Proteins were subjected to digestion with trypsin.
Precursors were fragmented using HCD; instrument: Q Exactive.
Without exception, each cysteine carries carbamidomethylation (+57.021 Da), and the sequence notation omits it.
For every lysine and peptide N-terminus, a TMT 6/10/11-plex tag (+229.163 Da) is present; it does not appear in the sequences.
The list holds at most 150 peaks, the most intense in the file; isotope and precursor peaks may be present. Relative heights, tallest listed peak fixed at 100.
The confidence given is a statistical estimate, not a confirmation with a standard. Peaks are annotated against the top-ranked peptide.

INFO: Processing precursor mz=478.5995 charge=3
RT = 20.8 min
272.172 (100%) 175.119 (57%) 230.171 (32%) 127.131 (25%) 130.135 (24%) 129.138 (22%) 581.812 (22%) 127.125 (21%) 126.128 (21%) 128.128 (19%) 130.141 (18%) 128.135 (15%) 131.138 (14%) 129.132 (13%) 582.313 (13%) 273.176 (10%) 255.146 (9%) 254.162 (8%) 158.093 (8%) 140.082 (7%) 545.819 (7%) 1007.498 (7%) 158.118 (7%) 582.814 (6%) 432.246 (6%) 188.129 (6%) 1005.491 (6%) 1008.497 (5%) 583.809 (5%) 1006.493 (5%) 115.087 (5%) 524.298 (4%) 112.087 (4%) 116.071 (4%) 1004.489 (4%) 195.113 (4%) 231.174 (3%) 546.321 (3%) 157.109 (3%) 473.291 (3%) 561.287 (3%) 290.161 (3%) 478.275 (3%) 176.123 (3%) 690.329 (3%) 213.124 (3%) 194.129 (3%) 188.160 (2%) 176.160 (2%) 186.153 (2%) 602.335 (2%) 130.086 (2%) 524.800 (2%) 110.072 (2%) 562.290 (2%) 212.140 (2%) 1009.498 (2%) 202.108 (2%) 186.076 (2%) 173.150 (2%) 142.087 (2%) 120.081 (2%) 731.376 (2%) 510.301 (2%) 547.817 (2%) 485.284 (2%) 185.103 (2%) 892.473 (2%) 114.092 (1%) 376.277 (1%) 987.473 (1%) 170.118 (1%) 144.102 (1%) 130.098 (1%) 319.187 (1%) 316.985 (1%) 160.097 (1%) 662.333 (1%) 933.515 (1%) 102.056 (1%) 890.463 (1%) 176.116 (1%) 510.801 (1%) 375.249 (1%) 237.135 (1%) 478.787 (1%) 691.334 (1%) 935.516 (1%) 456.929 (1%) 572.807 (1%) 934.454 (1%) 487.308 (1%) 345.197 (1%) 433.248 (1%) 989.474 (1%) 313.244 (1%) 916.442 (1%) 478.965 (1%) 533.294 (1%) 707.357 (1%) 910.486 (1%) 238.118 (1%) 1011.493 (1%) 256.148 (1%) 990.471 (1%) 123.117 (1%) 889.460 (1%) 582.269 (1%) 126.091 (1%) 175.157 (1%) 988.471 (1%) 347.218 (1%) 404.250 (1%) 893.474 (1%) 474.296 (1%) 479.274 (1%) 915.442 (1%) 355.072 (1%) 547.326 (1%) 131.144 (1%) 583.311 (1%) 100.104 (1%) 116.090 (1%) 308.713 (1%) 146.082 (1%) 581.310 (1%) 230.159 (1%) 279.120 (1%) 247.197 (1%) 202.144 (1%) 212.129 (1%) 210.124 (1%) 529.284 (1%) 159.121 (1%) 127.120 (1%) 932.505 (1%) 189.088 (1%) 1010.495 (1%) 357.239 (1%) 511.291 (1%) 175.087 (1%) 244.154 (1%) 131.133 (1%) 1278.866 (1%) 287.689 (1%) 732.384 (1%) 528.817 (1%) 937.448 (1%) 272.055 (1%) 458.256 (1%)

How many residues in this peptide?
The peptide is 7 residues long.

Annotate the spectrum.
175.119 -> y1 +R, 272.172 -> y2 +P, 432.246 -> b1 +W[+15.9949], 561.287 -> b2 +E, 690.329 -> b3 +E, 524.298 -> b4++ +K, 581.812 -> b5++ +D, 157.109 -> y1-H2O, 158.093 -> y1-NH3, 254.162 -> y2-H2O, 255.146 -> y2-NH3, 572.807 -> b5-H2O++, 404.250 -> a1, 533.294 -> a2, 662.333 -> a3, 473.291 -> int(KD), 487.308 -> int(EK), 602.335 -> int(EKD), 731.376 -> int(EEKD), 102.056 -> E immonium, 112.087 -> R-NH3 immonium, 230.171 -> tag ion, 126.128 -> reporter, 127.120 -> reporter, 127.125 -> reporter, 127.131 -> reporter, 128.128 -> reporter, 128.135 -> reporter, 129.132 -> reporter, 129.138 -> reporter, 130.135 -> reporter, 130.141 -> reporter, 131.133 -> reporter, 131.138 -> reporter, 131.144 -> reporter, 176.123 -> y1 iso1, 231.174 -> tag ion iso1, 256.148 -> y2-NH3 iso1, 273.176 -> y2 iso1, 433.248 -> b1 iso1, 474.296 -> int(KD) iso1, 524.800 -> b4++ iso1, 562.290 -> b2 iso1, 582.313 -> b5++ iso1, 582.814 -> b5++ iso2, 583.311 -> b5++ iso3, 691.334 -> b3 iso1, 732.384 -> int(EEKD) iso1

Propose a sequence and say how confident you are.
W[+15.9949]EEKDPR
Probability correct: 90%